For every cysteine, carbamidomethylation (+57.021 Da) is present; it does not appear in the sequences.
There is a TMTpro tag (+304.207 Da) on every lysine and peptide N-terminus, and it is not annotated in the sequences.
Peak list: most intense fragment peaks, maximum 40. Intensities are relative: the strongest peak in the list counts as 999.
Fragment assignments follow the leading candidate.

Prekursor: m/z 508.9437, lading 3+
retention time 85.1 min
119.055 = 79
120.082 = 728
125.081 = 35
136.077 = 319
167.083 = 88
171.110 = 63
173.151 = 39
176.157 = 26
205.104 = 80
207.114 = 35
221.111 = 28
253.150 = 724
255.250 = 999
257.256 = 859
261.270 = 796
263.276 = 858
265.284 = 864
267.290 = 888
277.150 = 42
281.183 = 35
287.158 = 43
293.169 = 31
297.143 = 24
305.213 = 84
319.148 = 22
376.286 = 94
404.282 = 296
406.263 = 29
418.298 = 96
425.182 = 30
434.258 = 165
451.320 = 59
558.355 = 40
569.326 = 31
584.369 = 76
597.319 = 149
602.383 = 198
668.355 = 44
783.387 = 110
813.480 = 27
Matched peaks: 451.32 (y1 +K); 434.26 (b1 +E); 597.32 (b2 +Y); 668.36 (b3 +A); 783.39 (b4 +D); 406.26 (a1); 569.33 (a2); 120.08 (imm(F)); 136.08 (imm(Y)); 305.21 (tag ion)
What it could be:
* EYADSFGK (prob. 98%)
PTMs: only the fixed ones; Calculated monoisotopic mass: 1523.8117 Da; Bonds covered: 5 of 7; Residues the ladder does not order: S5-G7

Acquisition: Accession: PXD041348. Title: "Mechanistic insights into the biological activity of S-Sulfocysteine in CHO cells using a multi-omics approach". Sample from Cricetulus griseus. The sample: run type: fraction series; strain: CHO-K1 GS; material: cells; extract: tryptic peptides, high pH reversed-phase fraction; fraction: fraction 2. Protein cleavage by trypsin. Analysis was carried out on timsTOF Pro.